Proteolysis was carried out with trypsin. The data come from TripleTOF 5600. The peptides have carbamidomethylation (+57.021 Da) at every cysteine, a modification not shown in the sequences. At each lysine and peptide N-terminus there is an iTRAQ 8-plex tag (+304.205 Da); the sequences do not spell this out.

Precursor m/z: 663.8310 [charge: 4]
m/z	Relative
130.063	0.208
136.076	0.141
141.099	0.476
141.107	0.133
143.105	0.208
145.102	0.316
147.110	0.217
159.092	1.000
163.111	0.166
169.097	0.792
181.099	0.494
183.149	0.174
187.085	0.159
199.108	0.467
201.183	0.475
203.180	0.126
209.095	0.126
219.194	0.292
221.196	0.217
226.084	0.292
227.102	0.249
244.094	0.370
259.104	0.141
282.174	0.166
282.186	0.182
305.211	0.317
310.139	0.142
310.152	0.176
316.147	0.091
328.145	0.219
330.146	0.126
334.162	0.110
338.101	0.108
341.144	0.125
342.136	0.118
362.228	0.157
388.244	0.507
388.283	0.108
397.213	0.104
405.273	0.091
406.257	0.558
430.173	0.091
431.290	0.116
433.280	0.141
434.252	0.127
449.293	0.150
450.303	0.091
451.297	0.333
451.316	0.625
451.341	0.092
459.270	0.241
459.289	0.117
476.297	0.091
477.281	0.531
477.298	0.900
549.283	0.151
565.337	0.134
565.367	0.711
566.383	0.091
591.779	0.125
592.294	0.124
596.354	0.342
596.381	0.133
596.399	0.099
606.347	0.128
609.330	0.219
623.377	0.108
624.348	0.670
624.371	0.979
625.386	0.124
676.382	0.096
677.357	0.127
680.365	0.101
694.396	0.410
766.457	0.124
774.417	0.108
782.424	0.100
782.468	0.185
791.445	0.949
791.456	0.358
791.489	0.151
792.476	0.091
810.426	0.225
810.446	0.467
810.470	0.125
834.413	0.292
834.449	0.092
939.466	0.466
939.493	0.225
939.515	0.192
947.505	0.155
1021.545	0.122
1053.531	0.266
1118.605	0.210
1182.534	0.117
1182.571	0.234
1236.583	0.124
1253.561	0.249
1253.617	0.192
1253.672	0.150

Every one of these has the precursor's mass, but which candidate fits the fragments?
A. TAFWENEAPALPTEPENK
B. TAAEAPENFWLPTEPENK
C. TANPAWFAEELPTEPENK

Answer: A (TAFWENEAPALPTEPENK). Totals of matched b and y ions: 14 for A, 9 for B and 9 for C.

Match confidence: 99%
Matched peaks:
immonium W: 159.092
internal PAL: 282.186
intact tag: 305.211
internal PTE-H2O: 310.139
internal PTE: 328.145
internal PEN: 341.144
b1: 406.257
internal WEN: 430.173
a2: 449.293
a2 M+1: 450.303
y1: 451.316
b2-H2O: 459.289
b2: 477.298
y2: 565.367
a3: 596.381
b3-H2O: 606.347
internal PALPTE: 609.330
b3: 624.371
b3 M+1: 625.386
y3-H2O: 676.382
y3-NH3: 677.357
y3: 694.396
y4-NH3: 774.417
y12-H2O++: 791.445
y4: 791.456
b4: 810.446
b5: 939.493
y6: 1021.545
b6: 1053.531
y7: 1118.605
b7: 1182.571
b8-NH3: 1236.583
b8: 1253.617